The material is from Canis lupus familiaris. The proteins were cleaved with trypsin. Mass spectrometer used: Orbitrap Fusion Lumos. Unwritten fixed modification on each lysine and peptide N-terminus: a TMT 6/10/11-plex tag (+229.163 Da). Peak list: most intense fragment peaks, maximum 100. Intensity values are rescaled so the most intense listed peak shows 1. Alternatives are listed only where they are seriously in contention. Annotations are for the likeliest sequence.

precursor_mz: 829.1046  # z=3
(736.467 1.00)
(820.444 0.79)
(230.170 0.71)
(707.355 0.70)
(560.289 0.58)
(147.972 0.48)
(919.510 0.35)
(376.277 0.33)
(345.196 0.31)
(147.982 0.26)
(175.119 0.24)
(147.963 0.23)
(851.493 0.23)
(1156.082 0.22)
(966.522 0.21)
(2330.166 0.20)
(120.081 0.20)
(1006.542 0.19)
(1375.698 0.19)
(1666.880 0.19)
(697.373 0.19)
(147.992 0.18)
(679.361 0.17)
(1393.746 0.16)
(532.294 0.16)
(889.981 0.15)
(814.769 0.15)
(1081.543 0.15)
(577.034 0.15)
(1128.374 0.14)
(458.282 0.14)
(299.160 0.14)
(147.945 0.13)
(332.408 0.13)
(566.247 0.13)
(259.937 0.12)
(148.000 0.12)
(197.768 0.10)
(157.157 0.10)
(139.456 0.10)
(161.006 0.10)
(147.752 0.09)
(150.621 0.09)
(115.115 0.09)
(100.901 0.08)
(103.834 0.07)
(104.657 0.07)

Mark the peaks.
y1 = 175.119, y4 = 736.467, y5 = 851.493, y6 = 966.522, y7 = 1081.543, y14 2+ = 889.981, b1 = 345.196, b3 = 560.289, b4 = 707.355, b5 = 820.444, b6 = 919.510, b7 = 1006.542, y10-NH3 = 1375.698, a3 = 532.294, a4 = 679.361, imm(F) = 120.081, whole tag = 230.170

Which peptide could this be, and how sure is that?
DSQFLVSSPLTDDDFGKR
Reliability: confident
Alternatives: none in contention

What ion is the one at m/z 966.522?
The peak at m/z 966.522 comes from y6, that is, the last 6 residues (DDFGKR), charge 1+.

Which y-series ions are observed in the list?
y1, y4, y5, y6, y7 and y14.

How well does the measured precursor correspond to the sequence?
Compared with the calculated m/z (829.1040), the error amounts to +0.7 ppm.

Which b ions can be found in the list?
b1, b3, b4, b5, b6 and b7.